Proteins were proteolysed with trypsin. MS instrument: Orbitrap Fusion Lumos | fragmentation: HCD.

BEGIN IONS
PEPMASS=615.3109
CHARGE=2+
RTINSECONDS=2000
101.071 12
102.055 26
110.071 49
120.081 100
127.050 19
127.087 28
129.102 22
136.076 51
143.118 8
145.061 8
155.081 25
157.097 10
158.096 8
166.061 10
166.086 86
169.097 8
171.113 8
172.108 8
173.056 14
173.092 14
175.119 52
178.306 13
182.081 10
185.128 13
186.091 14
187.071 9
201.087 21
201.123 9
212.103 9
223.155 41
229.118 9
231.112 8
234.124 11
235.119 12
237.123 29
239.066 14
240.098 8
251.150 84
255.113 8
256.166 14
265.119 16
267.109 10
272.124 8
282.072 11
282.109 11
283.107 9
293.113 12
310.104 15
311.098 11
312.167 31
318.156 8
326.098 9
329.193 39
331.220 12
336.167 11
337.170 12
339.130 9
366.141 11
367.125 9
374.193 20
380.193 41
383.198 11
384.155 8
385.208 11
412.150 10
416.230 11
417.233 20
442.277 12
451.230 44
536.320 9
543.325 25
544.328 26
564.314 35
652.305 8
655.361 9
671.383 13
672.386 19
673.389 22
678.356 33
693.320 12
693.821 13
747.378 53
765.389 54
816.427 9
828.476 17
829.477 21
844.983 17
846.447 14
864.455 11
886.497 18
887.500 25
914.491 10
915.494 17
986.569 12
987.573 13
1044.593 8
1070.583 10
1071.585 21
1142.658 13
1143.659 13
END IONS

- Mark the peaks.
  - 166.086: y1 +F
- 237.123: y2 +A
- 251.150: b2 +IH
- 380.193: b3 +E
- 451.230: b4 +A
- 564.314: b5 +L
- 678.356: b6 +N
- 765.389: b7 +S
- 383.198: b7²⁺
- 864.455: b8 +V
- 747.378: b7-H2O
- 374.193: b7-H2O²⁺
- 846.447: b8-H2O
- 223.155: a2
- 536.320: a5
- 102.055: imm E
- 110.071: imm H
- 120.081: imm F

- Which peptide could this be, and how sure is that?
  IHEALNSVEAF
ID confidence: very strong

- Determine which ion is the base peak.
  m/z 120.081 represents imm F, namely the immonium ion of phenylalanine.

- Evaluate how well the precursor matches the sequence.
  By calculation the m/z is 615.3117, which means an error of -1.3 ppm.

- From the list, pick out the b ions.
  b2, b3, b4, b5, b6, b7 and b8.